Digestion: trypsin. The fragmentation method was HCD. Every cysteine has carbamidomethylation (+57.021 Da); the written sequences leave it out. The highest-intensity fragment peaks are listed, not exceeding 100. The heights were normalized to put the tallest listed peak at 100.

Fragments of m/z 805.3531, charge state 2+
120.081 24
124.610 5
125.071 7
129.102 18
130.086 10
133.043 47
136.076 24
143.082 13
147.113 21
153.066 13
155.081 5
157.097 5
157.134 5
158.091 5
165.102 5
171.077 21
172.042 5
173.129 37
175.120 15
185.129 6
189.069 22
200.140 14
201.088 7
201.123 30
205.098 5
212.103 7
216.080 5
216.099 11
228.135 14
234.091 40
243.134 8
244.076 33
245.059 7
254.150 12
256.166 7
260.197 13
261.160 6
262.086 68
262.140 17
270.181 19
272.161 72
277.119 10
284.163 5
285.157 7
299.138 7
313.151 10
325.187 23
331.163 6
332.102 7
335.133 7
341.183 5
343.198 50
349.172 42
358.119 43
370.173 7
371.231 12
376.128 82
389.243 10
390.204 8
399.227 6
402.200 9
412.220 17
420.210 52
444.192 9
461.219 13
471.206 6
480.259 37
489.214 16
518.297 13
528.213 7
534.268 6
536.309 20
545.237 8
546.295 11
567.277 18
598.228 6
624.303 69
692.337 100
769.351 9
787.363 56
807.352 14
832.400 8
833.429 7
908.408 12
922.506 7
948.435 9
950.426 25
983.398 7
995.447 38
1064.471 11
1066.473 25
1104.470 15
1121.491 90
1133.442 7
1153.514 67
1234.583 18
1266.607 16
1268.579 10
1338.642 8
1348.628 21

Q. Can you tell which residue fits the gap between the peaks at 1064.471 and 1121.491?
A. Observed difference: 57.020. Matching residue: glycine (G). Residue mass: 57.021.

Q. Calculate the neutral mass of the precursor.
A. 1608.692 Da, calculated as (m/z − 1.00728) × 2.

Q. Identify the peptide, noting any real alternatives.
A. CTNLGNYYGFASDK
ID confidence: firm, 99%

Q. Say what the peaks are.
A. 147.113 is y1, 262.140 is y2, 349.172 is y3, 420.210 is y4, 567.277 is y5, 624.303 is y6, 787.363 is y7, 950.426 is y8, 1064.471 is y9, 1121.491 is y10, 1234.583 is y11, 1348.628 is y12, 262.086 is b2, 376.128 is b3, 489.214 is b4, 129.102 is y1-H2O, 130.086 is y1-NH3, 331.163 is y3-H2O, 402.200 is y4-H2O, 769.351 is y7-H2O, 1104.470 is y10-NH3, 244.076 is b2-H2O, 358.119 is b3-H2O, 471.206 is b4-H2O, 133.043 is a1, 234.091 is a2, 461.219 is a4, 200.140 is int(NL-CO), 205.098 is int(GF), 216.099 is int(TN), 228.135 is int(NL), 285.157 is int(NLG), 335.133 is int(GNY), 120.081 is imm. F, 136.076 is imm. Y
Further peaks fit a co-eluting peptide: SIAAISASTDPDSFAR (2+, m/z 804.90): 175.120 is y1, 201.123 is b2, 272.161 is b3, 343.198 is b4, 480.259 is y4, 692.337 is y6, 908.408 is y8, 995.447 is y9, 1153.514 is y11